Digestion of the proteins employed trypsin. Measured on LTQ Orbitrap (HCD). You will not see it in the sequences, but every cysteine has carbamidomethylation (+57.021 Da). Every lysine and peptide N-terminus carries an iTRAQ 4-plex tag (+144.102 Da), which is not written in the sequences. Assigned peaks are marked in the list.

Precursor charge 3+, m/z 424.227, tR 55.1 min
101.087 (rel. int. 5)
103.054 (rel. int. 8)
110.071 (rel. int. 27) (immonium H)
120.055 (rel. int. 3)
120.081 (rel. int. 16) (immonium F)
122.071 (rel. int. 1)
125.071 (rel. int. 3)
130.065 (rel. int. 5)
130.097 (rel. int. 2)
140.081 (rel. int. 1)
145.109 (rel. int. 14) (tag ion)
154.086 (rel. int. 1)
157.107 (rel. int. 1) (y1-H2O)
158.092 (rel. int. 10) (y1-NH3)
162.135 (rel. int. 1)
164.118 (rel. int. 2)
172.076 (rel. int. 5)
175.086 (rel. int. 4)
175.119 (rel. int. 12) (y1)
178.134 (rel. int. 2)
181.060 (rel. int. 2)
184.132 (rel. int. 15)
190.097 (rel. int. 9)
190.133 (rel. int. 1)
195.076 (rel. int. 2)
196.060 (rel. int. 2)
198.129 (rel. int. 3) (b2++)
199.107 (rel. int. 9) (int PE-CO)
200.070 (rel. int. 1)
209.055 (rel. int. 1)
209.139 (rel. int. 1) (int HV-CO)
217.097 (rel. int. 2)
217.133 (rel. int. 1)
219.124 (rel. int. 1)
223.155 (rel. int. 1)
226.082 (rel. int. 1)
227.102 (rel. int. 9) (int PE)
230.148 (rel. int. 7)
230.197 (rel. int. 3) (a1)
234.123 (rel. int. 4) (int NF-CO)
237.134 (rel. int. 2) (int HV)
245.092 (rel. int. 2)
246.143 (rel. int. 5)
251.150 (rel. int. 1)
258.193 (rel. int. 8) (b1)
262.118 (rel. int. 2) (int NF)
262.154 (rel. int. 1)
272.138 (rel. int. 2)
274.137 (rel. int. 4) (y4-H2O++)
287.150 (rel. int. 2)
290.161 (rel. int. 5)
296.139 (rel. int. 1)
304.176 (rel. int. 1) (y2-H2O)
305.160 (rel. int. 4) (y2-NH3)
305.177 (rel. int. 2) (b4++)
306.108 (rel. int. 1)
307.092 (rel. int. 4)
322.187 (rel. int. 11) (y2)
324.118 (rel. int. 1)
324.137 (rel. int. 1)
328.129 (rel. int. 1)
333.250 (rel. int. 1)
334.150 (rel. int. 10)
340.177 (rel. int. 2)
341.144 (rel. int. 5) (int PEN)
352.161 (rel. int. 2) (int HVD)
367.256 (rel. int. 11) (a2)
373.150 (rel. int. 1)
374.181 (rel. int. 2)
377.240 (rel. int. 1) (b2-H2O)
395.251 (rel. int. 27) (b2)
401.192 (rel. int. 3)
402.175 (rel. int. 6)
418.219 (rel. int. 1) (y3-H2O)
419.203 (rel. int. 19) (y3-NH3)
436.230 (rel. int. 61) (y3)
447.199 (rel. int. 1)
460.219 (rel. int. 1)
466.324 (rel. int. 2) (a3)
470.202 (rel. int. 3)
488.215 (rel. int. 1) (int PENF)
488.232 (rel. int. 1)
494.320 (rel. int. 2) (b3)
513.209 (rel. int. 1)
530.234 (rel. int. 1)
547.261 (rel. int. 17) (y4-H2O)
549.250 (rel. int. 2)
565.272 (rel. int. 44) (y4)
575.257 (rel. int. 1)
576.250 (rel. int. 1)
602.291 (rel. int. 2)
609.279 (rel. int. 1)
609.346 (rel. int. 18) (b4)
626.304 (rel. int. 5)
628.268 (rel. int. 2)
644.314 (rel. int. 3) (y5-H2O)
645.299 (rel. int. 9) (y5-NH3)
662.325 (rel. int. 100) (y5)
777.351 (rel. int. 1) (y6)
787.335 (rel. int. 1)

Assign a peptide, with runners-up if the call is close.
- LHVDPENFR | high

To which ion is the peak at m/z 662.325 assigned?
The peak at m/z 662.325 belongs to y5, i.e. the last 5 residues (PENFR), charge 1+.

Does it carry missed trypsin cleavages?
None were missed.

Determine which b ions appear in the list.
b1, b2, b3 and b4.